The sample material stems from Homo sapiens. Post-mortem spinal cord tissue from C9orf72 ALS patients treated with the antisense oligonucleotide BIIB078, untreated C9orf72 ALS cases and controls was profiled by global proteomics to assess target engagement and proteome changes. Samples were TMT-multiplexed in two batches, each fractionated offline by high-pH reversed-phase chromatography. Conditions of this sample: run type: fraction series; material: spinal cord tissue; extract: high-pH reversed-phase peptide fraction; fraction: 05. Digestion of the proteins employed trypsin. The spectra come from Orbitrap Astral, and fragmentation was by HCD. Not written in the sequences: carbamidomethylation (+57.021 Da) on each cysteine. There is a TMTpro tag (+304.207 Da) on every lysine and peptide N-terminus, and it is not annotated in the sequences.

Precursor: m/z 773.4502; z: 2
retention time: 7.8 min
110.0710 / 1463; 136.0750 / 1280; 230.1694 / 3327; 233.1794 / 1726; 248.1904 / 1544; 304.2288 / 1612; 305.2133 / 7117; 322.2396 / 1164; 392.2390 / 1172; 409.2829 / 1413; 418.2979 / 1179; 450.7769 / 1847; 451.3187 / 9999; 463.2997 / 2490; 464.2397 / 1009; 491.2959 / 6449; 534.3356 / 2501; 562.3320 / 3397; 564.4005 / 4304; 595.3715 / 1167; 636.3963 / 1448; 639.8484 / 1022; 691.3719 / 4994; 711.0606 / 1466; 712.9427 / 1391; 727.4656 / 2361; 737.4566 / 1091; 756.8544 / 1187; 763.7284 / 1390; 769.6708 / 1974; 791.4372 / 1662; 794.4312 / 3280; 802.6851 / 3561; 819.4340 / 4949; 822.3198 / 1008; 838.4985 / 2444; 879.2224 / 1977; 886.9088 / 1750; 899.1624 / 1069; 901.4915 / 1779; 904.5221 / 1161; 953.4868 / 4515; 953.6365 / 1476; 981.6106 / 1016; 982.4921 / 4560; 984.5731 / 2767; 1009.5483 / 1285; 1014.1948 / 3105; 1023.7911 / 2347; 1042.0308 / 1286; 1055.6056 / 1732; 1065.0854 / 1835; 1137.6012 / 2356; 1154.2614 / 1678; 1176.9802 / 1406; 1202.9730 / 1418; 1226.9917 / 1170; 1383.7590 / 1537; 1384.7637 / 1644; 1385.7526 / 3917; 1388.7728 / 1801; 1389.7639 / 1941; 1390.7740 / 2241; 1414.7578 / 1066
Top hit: WAEQYLK, probability 99%
Mods: only the fixed ones; Formula: C61[13C]14H114N12[15N]4O18; Calculated mass: 1544.8848 Da; Error: +0.7 ppm; Explained intensity: 43%; Bonds covered: 6 of 6; Order not fixed by the main ion series: none
Fragment annotation: imm Y at 136.08, whole tag at 305.21, y1 at 451.32, a1 at 463.30, b1 at 491.30, a2 at 534.34, b2 at 562.33, y2 at 564.40, b3 at 691.37, y3 at 727.47, a4 at 791.44, b4 at 819.43, y4-NH3 at 838.50, b5 at 982.49, y5 at 984.57, y6 at 1055.61